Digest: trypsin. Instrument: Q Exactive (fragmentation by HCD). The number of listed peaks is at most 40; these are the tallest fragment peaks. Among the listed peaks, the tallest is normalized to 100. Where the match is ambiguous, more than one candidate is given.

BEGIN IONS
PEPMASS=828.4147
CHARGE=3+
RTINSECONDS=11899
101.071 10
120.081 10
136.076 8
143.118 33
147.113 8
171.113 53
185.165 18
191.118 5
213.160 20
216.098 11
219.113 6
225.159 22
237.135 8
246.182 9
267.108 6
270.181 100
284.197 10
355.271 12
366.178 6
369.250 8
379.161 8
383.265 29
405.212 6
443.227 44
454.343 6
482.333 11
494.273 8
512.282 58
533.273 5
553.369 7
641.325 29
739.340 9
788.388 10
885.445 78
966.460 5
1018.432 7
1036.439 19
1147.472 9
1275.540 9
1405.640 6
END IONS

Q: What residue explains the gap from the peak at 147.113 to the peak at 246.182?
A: A residue mass of 99.068, that of valine (V), matches the observed gap of 99.069.

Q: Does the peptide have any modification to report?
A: Yes (trioxidation on C14).

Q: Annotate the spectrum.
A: 270.181 = b3, 885.445 = y7, 512.282 = y4, 171.113 = b2, 443.227 = y7^2, 143.118 = a2, 383.265 = b4, 641.325 = y5, 213.160 = internal LV, 1036.439 = y8, 185.165 = internal LV-CO, 355.271 = a4, 216.098 = internal SQ, 482.333 = b5, 120.081 = imm F, 284.197 = internal LVA, 788.388 = y6, 101.071 = imm Q, 246.182 = y2, 739.340 = internal PFEEHV, 1275.540 = y10-NH3, 1147.472 = y9-NH3, 136.076 = imm Y, 147.113 = y1, 494.273 = y4-H2O, 379.161 = internal SQY, 237.135 = internal HV, 1018.432 = y8-H2O, 553.369 = b6, 366.178 = internal EHV, 1405.640 = y11, 219.113 = internal AF, 267.108 = internal EH, 405.212 = internal QYL, 191.118 = internal AF-CO, 533.273 = internal QYLQ

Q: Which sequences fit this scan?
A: GLVLVAFSQYLQQC(triox)PFEEHVK
Match probability: 90%

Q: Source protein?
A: Albumin (ALB, Q28522), residues 37 to 57 (other genes whose proteins hold it: 1).

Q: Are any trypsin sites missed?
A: There are none.